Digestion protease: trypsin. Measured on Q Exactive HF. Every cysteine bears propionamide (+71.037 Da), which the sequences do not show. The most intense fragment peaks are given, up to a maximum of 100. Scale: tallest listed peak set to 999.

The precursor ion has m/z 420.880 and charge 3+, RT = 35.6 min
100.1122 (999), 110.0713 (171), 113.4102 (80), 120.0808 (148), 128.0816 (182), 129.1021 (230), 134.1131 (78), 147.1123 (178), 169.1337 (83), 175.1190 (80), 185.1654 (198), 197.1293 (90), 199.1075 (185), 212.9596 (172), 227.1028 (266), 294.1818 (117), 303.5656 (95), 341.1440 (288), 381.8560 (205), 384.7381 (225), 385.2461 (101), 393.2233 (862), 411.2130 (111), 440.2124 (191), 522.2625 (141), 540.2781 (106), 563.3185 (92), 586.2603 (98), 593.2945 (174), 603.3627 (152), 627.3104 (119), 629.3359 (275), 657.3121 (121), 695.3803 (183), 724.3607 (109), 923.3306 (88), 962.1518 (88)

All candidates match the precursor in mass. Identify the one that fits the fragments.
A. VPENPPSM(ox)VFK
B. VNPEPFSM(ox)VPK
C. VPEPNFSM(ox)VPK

A fits best. Matching the b and y ions to the spectrum gives 8 for A, 4 for B and 3 for C.

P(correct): 0.99
Fragment ions:
120.0808  imm F
129.1021  y1-H2O
147.1123  y1
169.1337  a2
197.1293  b2
294.1818  y2
411.2130  y7++
440.2124  b4
540.2781  y4
563.3185  y5-CH4SO
627.3104  y5
724.3607  y6